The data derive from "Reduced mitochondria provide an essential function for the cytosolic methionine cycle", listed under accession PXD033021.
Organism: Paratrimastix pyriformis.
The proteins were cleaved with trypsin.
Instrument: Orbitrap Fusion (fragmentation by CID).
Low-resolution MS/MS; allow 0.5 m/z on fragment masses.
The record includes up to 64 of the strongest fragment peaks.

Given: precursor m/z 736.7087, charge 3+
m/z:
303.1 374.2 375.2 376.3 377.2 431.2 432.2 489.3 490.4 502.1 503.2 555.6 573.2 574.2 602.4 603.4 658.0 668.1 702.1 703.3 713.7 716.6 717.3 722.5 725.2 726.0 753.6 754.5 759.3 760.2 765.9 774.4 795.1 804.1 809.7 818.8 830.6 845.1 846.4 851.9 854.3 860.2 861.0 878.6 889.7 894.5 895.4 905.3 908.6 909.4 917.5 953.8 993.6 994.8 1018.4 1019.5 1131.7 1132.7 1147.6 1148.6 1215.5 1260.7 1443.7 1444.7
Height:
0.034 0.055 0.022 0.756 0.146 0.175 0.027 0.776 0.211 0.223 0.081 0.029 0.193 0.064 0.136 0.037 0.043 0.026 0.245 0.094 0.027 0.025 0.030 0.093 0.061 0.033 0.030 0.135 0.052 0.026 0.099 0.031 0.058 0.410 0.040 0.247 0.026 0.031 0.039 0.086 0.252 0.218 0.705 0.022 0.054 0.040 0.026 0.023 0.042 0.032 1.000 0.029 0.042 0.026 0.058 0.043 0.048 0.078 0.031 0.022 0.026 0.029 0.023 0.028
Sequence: [Acetyl]-MEAGAAEGDNQVVEYLLK[TMT6plex], probability 99%
PTMs: acetylation on the N-terminus and a TMT 6/10/11-plex tag on K18; Elemental formula: C93[13C]4H155N22[15N]O33S; Precursor error: +2.7 ppm; Explained intensity: 60%; From protein: Ras-related protein Rab (PAPYR_3083, A0ABQ8UNR5); Location: 1-18; Species: Paratrimastix pyriformis; Neutral mass: 2207.104 Da; Residues whose order the peaks leave open: M1-E2, N10-V12
Peak labels: 303.1 b2 | 374.2 b3 | 376.3 y1 | 377.2 y1 iso1 | 431.2 b4 | 432.2 b4 iso1 | 489.3 y2 | 490.4 y2 iso1 | 502.1 b5 | 503.2 b5 iso1 | 573.2 b6 | 574.2 b6 iso1 | 602.4 y3 | 603.4 y3 iso1 | 668.1 y9++ | 702.1 b7 | 722.5 b14++ | 759.3 b8 | 760.2 b8 iso1 | 804.1 b15++ | 818.8 y12++ | 854.3 y13++ | 860.2 b16++ | 889.7 y14++ | 894.5 y5 | 895.4 y5 iso1 | 993.6 y6 | 994.8 y6 iso1 | 1215.5 b12 | 1443.7 b14